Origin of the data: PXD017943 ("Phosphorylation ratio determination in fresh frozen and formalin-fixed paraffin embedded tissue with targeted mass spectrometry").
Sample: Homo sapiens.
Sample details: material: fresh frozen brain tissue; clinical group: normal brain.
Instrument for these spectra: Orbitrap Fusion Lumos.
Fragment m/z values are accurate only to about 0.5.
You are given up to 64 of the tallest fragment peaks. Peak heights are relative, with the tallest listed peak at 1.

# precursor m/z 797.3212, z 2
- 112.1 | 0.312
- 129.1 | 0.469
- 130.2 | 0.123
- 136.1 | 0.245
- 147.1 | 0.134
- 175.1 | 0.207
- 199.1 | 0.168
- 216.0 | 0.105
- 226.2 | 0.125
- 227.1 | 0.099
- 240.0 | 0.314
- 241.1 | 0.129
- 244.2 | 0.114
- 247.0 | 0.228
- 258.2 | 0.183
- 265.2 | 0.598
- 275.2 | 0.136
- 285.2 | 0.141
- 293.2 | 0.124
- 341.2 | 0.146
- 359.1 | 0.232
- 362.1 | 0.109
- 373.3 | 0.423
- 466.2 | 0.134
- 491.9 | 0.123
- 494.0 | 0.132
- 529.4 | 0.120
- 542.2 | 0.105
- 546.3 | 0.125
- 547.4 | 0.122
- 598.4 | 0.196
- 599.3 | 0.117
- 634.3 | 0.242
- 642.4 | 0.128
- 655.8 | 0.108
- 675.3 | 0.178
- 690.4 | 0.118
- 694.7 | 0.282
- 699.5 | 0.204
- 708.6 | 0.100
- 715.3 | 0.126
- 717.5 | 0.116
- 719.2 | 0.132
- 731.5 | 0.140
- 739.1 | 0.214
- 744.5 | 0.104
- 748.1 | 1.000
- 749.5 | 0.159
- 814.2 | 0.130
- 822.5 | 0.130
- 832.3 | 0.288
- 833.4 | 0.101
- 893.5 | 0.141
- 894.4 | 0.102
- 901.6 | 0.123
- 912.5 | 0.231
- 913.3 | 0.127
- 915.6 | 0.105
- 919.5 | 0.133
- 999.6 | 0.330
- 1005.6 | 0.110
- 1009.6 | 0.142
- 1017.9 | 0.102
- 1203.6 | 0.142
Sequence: EYSSQS[Phospho]PTSSSPEK (prob. 0.35) or EYSSQSPT[Phospho]SSSPEK (prob. 0.30) or EYS[Phospho]SQSPTSSSPEK (prob. 0.05) or EYSSQSPTSSS[Phospho]PEK (prob. 0.05) or other (prob. 0.25)
The doubt is over which residue is modified.
Protein match: Ankyrin-3 (ANK3, Q12955)
Position in protein: 2620-2633
Taxon: Homo sapiens
Marked peaks, taking the likeliest candidate:
y1-H2O	129.1
imm. Y	136.1
y1	147.1
y2-H2O	258.2
a2	265.2
b2-H2O	275.2
b2	293.2
b3-H2O	362.1
y3	373.3
y6	634.3
prec-H3PO4²⁺	748.1
y8	832.3
y8 isotope	833.4
y9-H3PO4	901.6
y9	999.6
y12-H3PO4 or b11-H2O	1203.6